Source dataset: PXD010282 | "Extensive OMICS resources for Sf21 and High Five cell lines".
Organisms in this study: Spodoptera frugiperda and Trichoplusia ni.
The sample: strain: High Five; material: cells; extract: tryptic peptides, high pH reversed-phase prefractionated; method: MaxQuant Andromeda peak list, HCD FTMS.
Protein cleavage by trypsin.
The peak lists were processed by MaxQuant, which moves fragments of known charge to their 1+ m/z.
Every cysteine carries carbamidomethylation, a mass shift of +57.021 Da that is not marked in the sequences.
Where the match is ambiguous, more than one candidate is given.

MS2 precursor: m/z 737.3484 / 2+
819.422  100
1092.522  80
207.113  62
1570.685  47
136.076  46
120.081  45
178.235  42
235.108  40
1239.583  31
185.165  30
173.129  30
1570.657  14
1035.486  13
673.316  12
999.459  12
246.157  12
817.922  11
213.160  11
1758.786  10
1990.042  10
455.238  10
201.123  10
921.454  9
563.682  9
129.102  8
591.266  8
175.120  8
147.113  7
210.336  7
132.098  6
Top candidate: AYFGSEPDDVFVK [90%]
Mods: none | Molecular formula: C69H96N14O22 | Theoretical neutral mass: 1472.6824 Da | Error: -0.1 ppm | Cleavages seen: 5 of 12 | Organism: Trichoplusia ni | Observed mass: 1472.682 Da | Order not shown by the fragments: A1-Y2, S5-E6, P7-V12
Matched peaks:
819.422  100 (y7)
1092.522  80 (y10)
207.113  62 (a2)
1570.685  47 (none)
136.076  46 (imm. Y)
120.081  45 (imm. F)
178.235  42 (none)
235.108  40 (b2)
1239.583  31 (y11)
185.165  30 (none)
173.129  30 (none)
1570.657  14 (none)
1035.486  13 (y9)
673.316  12 (int. PDDVFV)
999.459  12 (none)
246.157  12 (none)
817.922  11 (none)
213.160  11 (none)
1758.786  10 (none)
1990.042  10 (none)
455.238  10 (none)
201.123  10 (none)
921.454  9 (none)
563.682  9 (none)
129.102  8 (y1-H2O)
591.266  8 (none)
175.120  8 (none)
147.113  7 (y1)
210.336  7 (none)
132.098  6 (none)